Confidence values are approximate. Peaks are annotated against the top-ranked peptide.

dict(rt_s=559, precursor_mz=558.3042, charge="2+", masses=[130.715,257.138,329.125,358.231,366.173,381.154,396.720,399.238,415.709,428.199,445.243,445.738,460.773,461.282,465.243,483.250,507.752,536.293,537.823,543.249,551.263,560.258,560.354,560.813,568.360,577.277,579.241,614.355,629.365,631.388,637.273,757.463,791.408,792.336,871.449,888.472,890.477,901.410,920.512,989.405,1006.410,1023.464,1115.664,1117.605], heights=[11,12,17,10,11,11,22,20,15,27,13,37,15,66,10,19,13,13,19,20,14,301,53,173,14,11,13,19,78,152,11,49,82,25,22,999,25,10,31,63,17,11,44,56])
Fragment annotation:
461.282 → y3
560.354 → y4
631.388 → y5
888.472 → y7
871.449 → y7-NH3
329.125 → int. PC(+57.02)A
428.199 → int. PC(+57.02)AV
Rank 1: NIPC(+57.02)AVTK(+57.02)R (prob. 70%)

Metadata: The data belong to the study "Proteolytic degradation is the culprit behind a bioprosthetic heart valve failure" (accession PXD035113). The sample was obtained from Homo sapiens. The study asks which factors drive structural valve deterioration of bioprosthetic heart valves fixed with ethylene glycol diglycidyl ether (EGDE) instead of glutaraldehyde. Proteomes of EGDE-treated bioprosthetic valves explanted because of structural valve deterioration were compared with native aortic valves excised for calcific aortic valve disease. The digesting enzyme was trypsin. Note that the instrument was maXis.